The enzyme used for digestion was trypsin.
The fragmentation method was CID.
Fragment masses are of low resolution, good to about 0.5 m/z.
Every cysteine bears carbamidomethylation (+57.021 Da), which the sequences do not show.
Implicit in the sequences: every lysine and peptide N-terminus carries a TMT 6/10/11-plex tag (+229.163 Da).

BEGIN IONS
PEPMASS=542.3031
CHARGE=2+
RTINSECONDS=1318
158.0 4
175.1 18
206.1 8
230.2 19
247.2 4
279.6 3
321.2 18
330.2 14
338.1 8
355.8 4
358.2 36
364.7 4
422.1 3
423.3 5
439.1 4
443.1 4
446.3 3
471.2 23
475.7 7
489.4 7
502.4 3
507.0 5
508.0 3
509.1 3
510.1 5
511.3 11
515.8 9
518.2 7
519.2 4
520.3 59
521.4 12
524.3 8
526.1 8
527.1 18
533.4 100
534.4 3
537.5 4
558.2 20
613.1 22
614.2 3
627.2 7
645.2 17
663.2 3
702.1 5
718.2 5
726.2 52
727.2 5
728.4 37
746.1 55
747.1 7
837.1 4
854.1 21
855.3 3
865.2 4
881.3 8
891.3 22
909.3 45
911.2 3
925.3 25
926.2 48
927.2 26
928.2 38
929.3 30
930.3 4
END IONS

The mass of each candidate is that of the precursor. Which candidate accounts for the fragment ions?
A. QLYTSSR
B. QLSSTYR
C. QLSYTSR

Answer: B
A count of matched b and y ions gives 6 for A, 12 for B and 8 for C.

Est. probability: 99%
Peaks accounted for:
| m/z | ion |
|---|---|
| 158.0 | y1-NH3 |
| 175.1 | y1 |
| 321.2 | y2-NH3 |
| 330.2 | a1 |
| 338.1 | y2 |
| 358.2 | b1 |
| 422.1 | y3-NH3 |
| 439.1 | y3 |
| 443.1 | a2 |
| 471.2 | b2 |
| 509.1 | y4-NH3 |
| 526.1 | y4 |
| 533.4 | parent-H2O 2+ |
| 558.2 | b3 |
| 613.1 | y5 |
| 614.2 | y5 isotope |
| 627.2 | b4-H2O |
| 645.2 | b4 |
| 726.2 | y6 |
| 727.2 | y6 isotope |
| 728.4 | b5-H2O |
| 746.1 | b5 |
| 747.1 | b5 isotope |
| 891.3 | b6-H2O |
| 909.3 | b6 |